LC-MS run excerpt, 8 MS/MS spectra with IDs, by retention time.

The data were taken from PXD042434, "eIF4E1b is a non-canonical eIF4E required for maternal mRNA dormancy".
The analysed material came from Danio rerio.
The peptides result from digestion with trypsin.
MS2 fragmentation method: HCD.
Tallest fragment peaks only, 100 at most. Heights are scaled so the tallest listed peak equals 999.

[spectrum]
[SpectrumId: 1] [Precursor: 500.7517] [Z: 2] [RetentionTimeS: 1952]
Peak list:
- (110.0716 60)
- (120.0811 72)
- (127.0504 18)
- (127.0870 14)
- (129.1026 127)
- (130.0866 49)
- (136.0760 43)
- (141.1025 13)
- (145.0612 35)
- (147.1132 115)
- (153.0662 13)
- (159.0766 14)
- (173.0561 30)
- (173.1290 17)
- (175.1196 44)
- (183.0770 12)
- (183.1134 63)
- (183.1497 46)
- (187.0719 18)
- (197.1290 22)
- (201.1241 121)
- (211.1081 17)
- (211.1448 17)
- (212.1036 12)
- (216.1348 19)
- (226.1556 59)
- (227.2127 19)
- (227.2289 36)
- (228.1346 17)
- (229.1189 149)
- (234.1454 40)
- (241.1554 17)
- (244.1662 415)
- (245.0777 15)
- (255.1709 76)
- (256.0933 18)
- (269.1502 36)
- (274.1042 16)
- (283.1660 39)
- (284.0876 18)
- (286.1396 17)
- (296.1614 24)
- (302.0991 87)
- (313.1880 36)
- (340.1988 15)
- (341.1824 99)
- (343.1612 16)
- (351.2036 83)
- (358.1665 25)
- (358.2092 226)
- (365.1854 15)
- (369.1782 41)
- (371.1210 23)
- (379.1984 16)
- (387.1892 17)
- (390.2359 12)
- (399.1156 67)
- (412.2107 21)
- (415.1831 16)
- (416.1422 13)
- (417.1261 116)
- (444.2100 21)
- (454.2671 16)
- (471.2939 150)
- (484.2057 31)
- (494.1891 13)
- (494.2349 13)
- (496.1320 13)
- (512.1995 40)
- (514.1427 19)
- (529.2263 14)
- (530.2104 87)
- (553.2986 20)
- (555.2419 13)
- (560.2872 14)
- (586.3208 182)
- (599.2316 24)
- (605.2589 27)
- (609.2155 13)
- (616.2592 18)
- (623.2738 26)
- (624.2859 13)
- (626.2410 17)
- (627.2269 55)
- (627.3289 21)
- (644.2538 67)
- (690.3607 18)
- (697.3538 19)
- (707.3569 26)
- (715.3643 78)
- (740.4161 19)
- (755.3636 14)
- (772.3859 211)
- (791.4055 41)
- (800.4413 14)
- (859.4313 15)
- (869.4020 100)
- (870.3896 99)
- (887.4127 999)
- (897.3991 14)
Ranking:
#1 LN(+0.98)GEDINPK (prob. 99%)
Chemical formula: C42H69N11O17
Theoretical neutral mass: 999.4873 Da
Species: Danio rerio
Precursor neutral mass: 999.489 Da
Order not fixed by the main ion series: none
What each peak is: y1-H2O = 129.10, y1-NH3 = 130.09, internal N(+0.98)G-CO = 145.06, y1 = 147.11, internal GE-CO = 159.08, internal N(+0.98)G = 173.06, internal GE = 187.07, a2 = 201.12, b2-H2O = 211.11, internal NP = 212.10, y2-H2O = 226.16, internal IN = 228.13, b2 = 229.12, y2 = 244.17, internal ED = 245.08, internal N(+0.98)GE-H2O = 284.09, b3 = 286.14, internal N(+0.98)GE = 302.10, y3-H2O = 340.20, y3-NH3 = 341.18, internal DIN = 343.16, y3 = 358.21, a4 = 387.19, b4 = 415.18, internal N(+0.98)GED = 417.13, y8²⁺ = 444.21, y4-NH3 = 454.27, y4 = 471.29, b5-H2O = 512.20, b5 = 530.21, y5 = 586.32, y6-H2O = 697.35, y6 = 715.36, y7-NH3 = 755.36, y7 = 772.39, y8-H2O = 869.40, y8-NH3 = 870.39, y8 = 887.41

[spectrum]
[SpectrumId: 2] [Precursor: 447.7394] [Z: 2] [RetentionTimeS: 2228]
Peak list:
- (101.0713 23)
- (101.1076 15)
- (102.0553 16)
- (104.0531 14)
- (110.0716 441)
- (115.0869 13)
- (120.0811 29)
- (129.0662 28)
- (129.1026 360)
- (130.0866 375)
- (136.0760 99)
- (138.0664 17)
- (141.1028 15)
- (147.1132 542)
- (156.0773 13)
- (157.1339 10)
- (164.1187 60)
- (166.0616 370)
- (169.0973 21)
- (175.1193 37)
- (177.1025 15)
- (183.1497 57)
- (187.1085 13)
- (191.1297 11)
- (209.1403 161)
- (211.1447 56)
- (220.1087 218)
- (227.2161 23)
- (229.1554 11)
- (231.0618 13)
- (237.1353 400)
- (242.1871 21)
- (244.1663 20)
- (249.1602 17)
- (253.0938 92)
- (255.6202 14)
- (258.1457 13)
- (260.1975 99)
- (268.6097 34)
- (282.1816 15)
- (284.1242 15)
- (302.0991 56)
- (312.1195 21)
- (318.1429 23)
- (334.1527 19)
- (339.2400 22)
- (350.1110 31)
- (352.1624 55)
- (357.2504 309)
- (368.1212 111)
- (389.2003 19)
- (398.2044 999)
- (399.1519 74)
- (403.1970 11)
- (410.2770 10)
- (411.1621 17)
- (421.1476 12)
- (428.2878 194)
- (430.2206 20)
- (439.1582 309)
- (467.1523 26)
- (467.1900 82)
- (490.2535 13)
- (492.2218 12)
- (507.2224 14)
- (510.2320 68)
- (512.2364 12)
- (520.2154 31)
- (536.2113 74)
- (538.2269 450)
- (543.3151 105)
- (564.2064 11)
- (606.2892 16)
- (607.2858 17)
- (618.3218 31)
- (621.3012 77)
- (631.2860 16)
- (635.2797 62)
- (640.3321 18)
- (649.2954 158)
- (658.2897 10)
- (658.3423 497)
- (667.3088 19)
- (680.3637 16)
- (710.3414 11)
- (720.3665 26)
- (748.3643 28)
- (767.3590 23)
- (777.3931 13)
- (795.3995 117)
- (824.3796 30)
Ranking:
#1 VHDDAPLK (prob. 99%)
Chemical formula: C39H63N11O13
Theoretical neutral mass: 893.4607 Da
Precursor neutral mass: 893.464 Da
Order not fixed by the main ion series: none
What each peak is: imm. K = 101.11, imm. H = 110.07, y1-H2O = 129.10, y1-NH3 = 130.09, internal AP-CO = 141.10, y1 = 147.11, internal AP = 169.10, internal PL-CO = 183.15, a2 = 209.14, internal PL = 211.14, internal DD = 231.06, b2 = 237.14, y2-H2O = 242.19, internal HD = 253.09, y2 = 260.20, internal APL = 282.18, internal DAP = 284.12, internal DDA = 302.10, b6²⁺ = 318.14, b3-H2O = 334.15, y3-H2O = 339.24, b3 = 352.16, y3 = 357.25, internal HDD = 368.12, y7-H2O²⁺ = 389.20, y7²⁺ = 398.20, internal DDAP = 399.15, y4-H2O = 410.28, y4 = 428.29, internal HDDA = 439.16, b4 = 467.19, a5 = 510.23, b5-H2O = 520.22, b5 = 538.23, y5 = 543.32, a6 = 607.29, b6 = 635.28, y6-H2O = 640.33, y6 = 658.34, a7 = 720.37, b7 = 748.36, y7-H2O = 777.39, y7 = 795.40

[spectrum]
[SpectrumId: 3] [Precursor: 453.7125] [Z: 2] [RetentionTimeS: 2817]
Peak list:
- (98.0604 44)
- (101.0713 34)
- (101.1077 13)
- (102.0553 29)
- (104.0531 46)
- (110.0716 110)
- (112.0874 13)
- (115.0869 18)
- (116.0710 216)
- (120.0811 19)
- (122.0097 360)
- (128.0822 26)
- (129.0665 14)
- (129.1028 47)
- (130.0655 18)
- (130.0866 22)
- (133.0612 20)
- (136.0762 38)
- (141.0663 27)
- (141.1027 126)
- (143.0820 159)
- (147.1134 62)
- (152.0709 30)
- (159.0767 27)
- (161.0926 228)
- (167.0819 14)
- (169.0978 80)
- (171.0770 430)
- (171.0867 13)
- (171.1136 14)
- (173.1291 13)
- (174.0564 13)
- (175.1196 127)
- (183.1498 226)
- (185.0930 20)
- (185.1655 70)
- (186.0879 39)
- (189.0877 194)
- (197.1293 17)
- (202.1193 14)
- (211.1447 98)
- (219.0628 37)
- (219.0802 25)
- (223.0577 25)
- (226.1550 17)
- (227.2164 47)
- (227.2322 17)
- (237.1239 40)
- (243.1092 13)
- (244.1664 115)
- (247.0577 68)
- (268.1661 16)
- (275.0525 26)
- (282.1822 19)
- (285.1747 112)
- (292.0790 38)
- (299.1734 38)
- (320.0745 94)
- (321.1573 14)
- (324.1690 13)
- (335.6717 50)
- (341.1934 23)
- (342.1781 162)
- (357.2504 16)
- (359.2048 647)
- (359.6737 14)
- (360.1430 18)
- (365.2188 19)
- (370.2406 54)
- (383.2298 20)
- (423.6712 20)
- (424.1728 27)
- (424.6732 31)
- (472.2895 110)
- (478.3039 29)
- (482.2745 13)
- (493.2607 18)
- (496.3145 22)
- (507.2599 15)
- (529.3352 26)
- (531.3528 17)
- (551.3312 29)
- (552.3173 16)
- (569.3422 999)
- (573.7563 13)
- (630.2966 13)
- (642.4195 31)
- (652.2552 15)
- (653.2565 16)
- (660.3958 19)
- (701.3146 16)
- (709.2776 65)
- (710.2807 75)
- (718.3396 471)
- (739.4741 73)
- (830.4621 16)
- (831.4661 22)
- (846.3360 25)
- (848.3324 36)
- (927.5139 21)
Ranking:
#1 STC[+45.9877]PIPSR (prob. 85%)
Species: Danio rerio
Precursor neutral mass: 905.410 Da
What each peak is: imm. R-NH3 = 112.09, a2 = 161.09, internal PS-H2O = 167.08, b2-H2O = 171.08, y1 = 175.12, internal PI-CO = 183.15, internal PS = 185.09, b2 = 189.09, internal PI = 211.14, internal C[+45.9877]P-CO = 219.06, internal C[+45.9877]P = 247.06, y5²⁺ = 285.17, b3-H2O = 320.07, y3-H2O = 341.19, y3-NH3 = 342.18, y3 = 359.20, y6²⁺ = 359.67, internal C[+45.9877]PI = 360.14, y4 = 472.29, y5-H2O = 551.33, y5-NH3 = 552.32, y5 = 569.34, y6-NH3 = 701.31, y6 = 718.34

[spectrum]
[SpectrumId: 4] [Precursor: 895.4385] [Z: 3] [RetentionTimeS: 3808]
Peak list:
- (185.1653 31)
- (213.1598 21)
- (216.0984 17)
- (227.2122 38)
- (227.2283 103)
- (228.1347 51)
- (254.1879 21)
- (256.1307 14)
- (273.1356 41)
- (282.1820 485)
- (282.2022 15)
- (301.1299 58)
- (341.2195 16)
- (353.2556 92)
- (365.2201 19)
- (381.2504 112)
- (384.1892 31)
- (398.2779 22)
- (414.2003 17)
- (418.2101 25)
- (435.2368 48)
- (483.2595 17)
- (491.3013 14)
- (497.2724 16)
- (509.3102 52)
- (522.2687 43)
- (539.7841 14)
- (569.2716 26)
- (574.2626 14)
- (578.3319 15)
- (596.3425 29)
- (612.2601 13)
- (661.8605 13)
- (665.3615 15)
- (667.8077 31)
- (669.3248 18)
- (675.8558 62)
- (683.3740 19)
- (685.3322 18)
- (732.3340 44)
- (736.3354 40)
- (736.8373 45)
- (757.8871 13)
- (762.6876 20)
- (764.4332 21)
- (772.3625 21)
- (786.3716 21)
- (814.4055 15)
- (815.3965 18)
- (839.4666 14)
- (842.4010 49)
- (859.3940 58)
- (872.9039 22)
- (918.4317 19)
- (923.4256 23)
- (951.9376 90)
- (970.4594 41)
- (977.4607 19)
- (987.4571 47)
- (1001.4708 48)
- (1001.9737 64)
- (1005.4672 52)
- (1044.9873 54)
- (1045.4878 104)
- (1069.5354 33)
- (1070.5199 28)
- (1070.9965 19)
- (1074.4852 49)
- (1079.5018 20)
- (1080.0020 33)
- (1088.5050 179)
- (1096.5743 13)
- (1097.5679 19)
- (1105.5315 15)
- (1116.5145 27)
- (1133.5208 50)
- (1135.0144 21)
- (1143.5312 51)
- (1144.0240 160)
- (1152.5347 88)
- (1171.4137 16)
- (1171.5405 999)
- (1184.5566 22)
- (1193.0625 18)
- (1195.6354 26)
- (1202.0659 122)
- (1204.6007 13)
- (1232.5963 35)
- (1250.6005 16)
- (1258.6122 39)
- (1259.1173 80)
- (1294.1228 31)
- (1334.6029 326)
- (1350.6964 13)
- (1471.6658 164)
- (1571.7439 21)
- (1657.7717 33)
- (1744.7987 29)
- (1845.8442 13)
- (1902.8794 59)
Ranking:
#1 PAIVQSSVGTSSVHYPSQSSYSPYR (prob. 99%)
Chemical formula: C118H178N32O40
Theoretical neutral mass: 2683.2878 Da
Species: Danio rerio
Precursor neutral mass: 2683.294 Da
Order not fixed by the main ion series: S12-V13, P23-R25
What each peak is: internal IV-CO = 185.17, internal IV = 213.16, internal QS = 216.10, internal VQ = 228.13, a3 = 254.19, internal HY-CO = 273.14, b3 = 282.18, internal HY = 301.13, internal IVQ = 341.22, a4 = 353.26, b4 = 381.25, y3-NH3 = 418.21, y3 = 435.24, b5-H2O = 491.30, b5 = 509.31, y4 = 522.27, b6-H2O = 578.33, b6 = 596.34, b7-H2O = 665.36, y11²⁺ = 667.81, b14²⁺ = 675.86, b7 = 683.37, y5 = 685.33, y12²⁺ = 736.34, y12²⁺ isotope = 736.84, b8-H2O = 764.43, y6 = 772.36, b9 = 839.47, y7 = 859.39, y15²⁺ = 872.90, y16²⁺ = 923.43, y17²⁺ = 951.94, y8 = 987.46, y18²⁺ = 1001.47, y18²⁺ isotope = 1001.97, y19²⁺ = 1044.99, y19²⁺ isotope = 1045.49, y9 = 1074.49, y20-H2O²⁺ = 1079.50, y20-H2O²⁺ isotope = 1080.00, y20²⁺ = 1088.51, b12-H2O = 1096.57, y21-H2O²⁺ = 1143.53, y21-NH3²⁺ = 1144.02, y21²⁺ = 1152.53, y10 = 1171.54, y22-H2O²⁺ = 1193.06, b13-H2O = 1195.64, y22²⁺ = 1202.07, y23²⁺ = 1258.61, y23²⁺ isotope = 1259.12, y24²⁺ = 1294.12, y11 = 1334.60, b14 = 1350.70, y12 = 1471.67, y14 = 1657.77, y15 = 1744.80, y16 = 1845.84, y17 = 1902.88

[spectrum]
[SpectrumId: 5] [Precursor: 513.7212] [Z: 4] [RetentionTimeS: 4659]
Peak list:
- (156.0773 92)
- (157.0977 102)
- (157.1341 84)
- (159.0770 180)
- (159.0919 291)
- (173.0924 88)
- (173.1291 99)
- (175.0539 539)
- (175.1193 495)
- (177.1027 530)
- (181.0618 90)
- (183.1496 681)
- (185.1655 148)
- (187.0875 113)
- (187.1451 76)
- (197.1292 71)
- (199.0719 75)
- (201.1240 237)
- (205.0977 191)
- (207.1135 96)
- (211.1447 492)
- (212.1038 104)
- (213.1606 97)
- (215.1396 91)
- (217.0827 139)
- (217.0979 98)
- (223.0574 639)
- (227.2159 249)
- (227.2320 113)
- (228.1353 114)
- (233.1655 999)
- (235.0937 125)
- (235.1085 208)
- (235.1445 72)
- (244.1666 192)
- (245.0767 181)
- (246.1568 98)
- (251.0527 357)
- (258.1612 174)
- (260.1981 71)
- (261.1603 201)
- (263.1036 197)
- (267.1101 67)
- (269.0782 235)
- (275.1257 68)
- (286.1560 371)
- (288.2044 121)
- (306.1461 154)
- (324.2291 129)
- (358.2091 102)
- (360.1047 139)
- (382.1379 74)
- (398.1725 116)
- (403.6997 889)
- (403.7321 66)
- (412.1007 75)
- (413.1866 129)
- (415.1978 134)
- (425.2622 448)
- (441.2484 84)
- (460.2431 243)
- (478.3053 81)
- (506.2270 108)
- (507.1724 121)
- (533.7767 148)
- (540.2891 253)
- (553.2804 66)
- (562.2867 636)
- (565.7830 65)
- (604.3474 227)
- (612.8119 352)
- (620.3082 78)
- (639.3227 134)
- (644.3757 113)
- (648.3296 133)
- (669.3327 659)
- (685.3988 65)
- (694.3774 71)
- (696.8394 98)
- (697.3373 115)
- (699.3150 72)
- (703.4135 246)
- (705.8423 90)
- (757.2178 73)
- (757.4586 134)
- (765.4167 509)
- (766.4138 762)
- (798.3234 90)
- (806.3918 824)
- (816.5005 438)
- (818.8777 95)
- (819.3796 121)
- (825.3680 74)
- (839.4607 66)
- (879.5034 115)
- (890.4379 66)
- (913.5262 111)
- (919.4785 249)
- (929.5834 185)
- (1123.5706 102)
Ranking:
#1 TC[+45.9877]FDEDATGFIHEDHLR (prob. 90%)
Species: Danio rerio
Precursor neutral mass: 2050.856 Da
What each peak is: y1 = 175.12, a2 = 223.06, b2 = 251.05, y2 = 288.20, internal TGF = 306.15, internal DED = 360.10, internal HED = 382.14, y6²⁺ = 403.70, internal C[+45.9877]FD = 412.10, y3 = 425.26, y7²⁺ = 460.24, internal FDED = 507.17, y8²⁺ = 533.78, y4 = 540.29, y9-H2O²⁺ = 553.28, y9²⁺ = 562.29, y10²⁺ = 612.81, y11-H2O²⁺ = 639.32, y11²⁺ = 648.33, y5 = 669.33, y12-H2O²⁺ = 696.84, y12-H2O²⁺ isotope = 697.34, y12²⁺ = 705.84, b6 = 757.22, y6 = 806.39, y14-H2O²⁺ = 818.88, y14-H2O²⁺ isotope = 819.38, y7 = 919.48, y9 = 1123.57

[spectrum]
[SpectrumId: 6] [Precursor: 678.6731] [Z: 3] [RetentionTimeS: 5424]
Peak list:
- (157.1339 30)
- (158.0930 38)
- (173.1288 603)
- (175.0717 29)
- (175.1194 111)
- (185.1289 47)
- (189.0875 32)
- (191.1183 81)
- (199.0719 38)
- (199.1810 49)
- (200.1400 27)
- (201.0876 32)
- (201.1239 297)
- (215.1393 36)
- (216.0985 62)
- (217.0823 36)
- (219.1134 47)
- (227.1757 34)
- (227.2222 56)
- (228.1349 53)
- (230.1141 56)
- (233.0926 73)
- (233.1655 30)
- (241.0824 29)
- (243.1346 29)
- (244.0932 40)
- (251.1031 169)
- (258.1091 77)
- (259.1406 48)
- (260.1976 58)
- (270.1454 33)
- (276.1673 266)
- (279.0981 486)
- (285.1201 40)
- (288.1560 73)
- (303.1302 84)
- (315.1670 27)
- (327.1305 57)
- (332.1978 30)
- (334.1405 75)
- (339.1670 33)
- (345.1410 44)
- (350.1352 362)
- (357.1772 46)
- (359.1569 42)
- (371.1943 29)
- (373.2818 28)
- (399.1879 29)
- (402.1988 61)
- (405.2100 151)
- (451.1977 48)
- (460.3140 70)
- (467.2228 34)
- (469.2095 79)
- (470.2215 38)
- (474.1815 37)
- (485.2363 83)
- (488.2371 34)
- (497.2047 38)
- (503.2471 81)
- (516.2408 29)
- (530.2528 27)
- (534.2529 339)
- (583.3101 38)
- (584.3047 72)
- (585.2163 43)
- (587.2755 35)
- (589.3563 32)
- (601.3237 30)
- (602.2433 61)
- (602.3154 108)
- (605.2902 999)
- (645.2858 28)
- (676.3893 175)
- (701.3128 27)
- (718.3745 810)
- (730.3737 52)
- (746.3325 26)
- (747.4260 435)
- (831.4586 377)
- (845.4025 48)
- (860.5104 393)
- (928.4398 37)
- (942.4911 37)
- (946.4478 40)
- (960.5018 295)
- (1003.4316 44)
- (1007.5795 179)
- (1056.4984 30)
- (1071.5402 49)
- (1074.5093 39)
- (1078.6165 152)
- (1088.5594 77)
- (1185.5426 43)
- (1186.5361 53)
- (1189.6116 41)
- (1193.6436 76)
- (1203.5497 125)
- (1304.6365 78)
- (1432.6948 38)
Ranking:
#1 SLSSQVQDTQELLAEETR (prob. 99%)
Chemical formula: C83H140N24O35
Theoretical neutral mass: 2032.9913 Da
Species: Danio rerio
Precursor neutral mass: 2032.997 Da
Order not fixed by the main ion series: S1-L2, S4-Q5
What each peak is: internal LA-CO = 157.13, y1-NH3 = 158.09, a2 = 173.13, internal SS = 175.07, y1 = 175.12, internal LA = 185.13, internal DT-CO = 189.09, internal DT-H2O = 199.07, internal LL-CO = 199.18, internal QV-CO = 200.14, internal AE = 201.09, b2 = 201.12, internal EL-CO = 215.14, internal SQ = 216.10, internal DT = 217.08, internal LL = 227.18, internal QV = 228.13, internal TQ = 230.11, internal EL = 243.13, internal QD = 244.09, internal QE = 258.11, y2-NH3 = 259.14, b3-H2O = 270.15, y2 = 276.17, internal SSQ-H2O = 285.12, b3 = 288.16, internal SSQ = 303.13, internal SQV = 315.17, internal QDT-H2O = 327.13, internal QDT = 345.14, b4-H2O = 357.18, internal TQE = 359.16, internal QEL = 371.19, internal SSQV = 402.20, y3 = 405.21, internal DTQE = 474.18, b5-H2O = 485.24, b5 = 503.25, y4-H2O = 516.24, y4 = 534.25, b6-H2O = 584.30, y5-H2O = 587.28, b6 = 602.32, y5 = 605.29, y6 = 718.37, b7 = 730.37, y7 = 831.46, b8 = 845.40, b9-H2O = 928.44, y8-H2O = 942.49, b9 = 946.45, y8 = 960.50, b10-H2O = 1056.50, y9-NH3 = 1071.54, b10 = 1074.51, y9 = 1088.56, b11-H2O = 1185.54, b11-H2O isotope = 1186.54, y10 = 1189.61, b11 = 1203.55, y11 = 1304.64, y12 = 1432.69

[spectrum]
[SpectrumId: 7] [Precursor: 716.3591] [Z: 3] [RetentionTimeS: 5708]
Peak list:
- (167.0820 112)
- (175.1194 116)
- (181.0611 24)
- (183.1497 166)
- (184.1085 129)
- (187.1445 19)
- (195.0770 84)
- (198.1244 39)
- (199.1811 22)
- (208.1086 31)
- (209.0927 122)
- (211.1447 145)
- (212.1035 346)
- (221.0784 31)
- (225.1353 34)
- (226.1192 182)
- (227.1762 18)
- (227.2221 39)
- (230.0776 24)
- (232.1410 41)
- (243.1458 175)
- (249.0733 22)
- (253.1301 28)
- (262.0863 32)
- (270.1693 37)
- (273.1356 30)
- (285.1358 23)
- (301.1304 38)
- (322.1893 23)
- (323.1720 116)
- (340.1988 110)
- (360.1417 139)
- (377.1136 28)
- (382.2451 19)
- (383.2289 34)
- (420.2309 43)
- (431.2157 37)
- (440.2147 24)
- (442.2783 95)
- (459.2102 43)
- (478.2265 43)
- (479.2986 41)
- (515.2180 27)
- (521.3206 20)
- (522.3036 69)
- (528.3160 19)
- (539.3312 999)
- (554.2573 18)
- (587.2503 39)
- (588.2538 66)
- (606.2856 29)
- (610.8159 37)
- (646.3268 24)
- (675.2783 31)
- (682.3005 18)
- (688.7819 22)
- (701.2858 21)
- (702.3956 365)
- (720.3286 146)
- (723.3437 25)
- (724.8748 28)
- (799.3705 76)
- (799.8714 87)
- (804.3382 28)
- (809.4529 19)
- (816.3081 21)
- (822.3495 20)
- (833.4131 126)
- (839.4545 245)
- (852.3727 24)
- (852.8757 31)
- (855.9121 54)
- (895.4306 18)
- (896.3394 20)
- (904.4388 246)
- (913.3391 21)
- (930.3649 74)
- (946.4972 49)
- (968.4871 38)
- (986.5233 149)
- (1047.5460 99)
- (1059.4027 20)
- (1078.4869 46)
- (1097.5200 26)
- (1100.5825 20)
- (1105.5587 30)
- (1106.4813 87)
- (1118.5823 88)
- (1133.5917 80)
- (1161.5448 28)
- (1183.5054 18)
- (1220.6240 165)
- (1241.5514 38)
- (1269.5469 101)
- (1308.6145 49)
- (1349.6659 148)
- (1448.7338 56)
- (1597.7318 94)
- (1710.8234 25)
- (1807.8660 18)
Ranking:
#1 PNKPLC[+45.9877]VESFFHYPPLGR (prob. 90%)
Species: Danio rerio
Precursor neutral mass: 2146.055 Da
What each peak is: y1 = 175.12, internal PL-CO = 183.15, a2 = 184.11, b2-NH3 = 195.08, internal PL = 211.14, b2 = 212.10, internal C[+45.9877]V-CO = 221.08, y2 = 232.14, internal NK = 243.15, internal C[+45.9877]V = 249.07, y5²⁺ = 270.17, internal HY-CO = 273.14, internal FH = 285.14, internal HY = 301.13, b3-H2O = 322.19, b3-NH3 = 323.17, b3 = 340.20, internal PLC[+45.9877] = 360.14, y7²⁺ = 420.23, y4 = 442.28, internal PLC[+45.9877]V = 459.21, y5-NH3 = 522.30, y5 = 539.33, internal PLC[+45.9877]VE = 588.25, y10²⁺ = 610.82, b6-NH3 = 682.30, y6 = 702.40, b12²⁺ = 723.34, y12²⁺ = 724.87, y13²⁺ = 799.37, y13²⁺ isotope = 799.87, y7 = 839.45, y14²⁺ = 855.91, y15-H2O²⁺ = 895.43, y15²⁺ = 904.44, y16²⁺ = 968.49, y8 = 986.52, y9 = 1133.59, b10 = 1161.54, y10 = 1220.62, b11 = 1308.61, y11 = 1349.67, y12 = 1448.73, y13 = 1597.73, y14 = 1710.82, y15 = 1807.87

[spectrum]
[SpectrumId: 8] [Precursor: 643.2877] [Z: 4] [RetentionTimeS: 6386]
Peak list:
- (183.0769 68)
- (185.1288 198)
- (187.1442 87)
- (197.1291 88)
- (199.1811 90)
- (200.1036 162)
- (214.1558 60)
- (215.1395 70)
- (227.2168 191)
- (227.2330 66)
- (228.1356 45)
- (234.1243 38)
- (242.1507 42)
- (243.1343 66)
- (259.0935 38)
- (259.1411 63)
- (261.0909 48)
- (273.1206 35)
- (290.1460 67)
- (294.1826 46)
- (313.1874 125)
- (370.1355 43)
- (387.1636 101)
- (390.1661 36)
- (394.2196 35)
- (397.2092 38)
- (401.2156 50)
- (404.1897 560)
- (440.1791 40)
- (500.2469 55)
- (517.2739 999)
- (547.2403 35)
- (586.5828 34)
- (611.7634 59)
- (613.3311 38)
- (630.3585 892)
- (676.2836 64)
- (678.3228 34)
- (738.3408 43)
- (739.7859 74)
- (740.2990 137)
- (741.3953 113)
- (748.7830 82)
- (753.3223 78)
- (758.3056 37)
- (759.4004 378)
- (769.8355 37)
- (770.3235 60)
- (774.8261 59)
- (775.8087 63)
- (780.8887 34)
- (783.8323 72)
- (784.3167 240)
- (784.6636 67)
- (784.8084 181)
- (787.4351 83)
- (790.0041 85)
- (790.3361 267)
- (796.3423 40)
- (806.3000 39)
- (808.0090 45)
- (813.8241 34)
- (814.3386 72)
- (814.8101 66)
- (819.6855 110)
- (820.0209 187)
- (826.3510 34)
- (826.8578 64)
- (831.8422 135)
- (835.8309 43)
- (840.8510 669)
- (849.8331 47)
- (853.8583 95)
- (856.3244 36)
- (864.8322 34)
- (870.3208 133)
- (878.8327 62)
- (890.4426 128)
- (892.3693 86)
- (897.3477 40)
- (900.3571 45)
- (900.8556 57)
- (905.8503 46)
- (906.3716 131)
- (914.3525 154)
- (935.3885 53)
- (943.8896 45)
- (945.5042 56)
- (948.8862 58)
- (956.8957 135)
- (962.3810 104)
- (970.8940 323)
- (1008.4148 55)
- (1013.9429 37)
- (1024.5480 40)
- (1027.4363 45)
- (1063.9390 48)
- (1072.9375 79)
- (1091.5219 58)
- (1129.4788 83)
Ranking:
#1 IAQLEEELEEEQSNMELLNDR, carrying a calcium ion in place of two protons (+37.947 Da) at an undetermined site (prob. 90%)
Species: Danio rerio
Precursor neutral mass: 2569.122 Da
What each peak is: b2 = 185.13, y4²⁺ = 259.14, y2-NH3 = 273.12, y2 = 290.15, b3 = 313.19, y3-NH3 = 387.16, y3 = 404.19, y4-NH3 = 500.25, y4 = 517.27, y5-NH3 = 613.33, y5 = 630.36, y6-H2O = 741.40, y12²⁺ = 758.31, y6 = 759.40, y13-H2O²⁺ = 813.82, y7 = 890.44, y15-NH3²⁺ = 935.39, y15²⁺ = 943.89, y16²⁺ = 1008.41, y17-H2O²⁺ = 1063.94, y17²⁺ = 1072.94, y9 = 1091.52, y18²⁺ = 1129.48